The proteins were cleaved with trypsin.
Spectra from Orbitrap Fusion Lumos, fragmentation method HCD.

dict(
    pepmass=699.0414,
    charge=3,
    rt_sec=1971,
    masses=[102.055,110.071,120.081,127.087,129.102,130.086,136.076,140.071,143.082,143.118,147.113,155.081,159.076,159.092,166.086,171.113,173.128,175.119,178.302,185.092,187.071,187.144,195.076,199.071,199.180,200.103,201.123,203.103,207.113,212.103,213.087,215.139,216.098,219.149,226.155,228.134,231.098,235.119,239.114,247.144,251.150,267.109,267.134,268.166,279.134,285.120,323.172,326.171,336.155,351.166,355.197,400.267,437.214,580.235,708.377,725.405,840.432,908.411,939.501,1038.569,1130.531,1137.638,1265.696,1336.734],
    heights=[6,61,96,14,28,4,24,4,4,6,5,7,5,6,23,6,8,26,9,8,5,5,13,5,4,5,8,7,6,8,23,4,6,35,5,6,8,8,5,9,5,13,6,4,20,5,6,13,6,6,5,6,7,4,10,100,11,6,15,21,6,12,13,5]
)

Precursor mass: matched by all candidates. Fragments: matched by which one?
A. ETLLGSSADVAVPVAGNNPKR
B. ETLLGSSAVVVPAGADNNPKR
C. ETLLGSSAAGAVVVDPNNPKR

ETLLGSSAAGAVVVDPNNPKR, labeled C. The b and y ions that match come to 4 for A, 4 for B and 10 for C.

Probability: 99%
Fragment matches: a1 = 102.055; y1 = 175.119; internal AAG = 200.103; a2 = 203.103; b2-H2O = 213.087; internal GAV = 228.134; b2 = 231.098; b3-H2O = 326.171; y3 = 400.267; y6-NH3 = 708.377; y6 = 725.405; y7 = 840.432; y8 = 939.501; y9 = 1038.569; y10 = 1137.638; y12 = 1265.696; y13 = 1336.734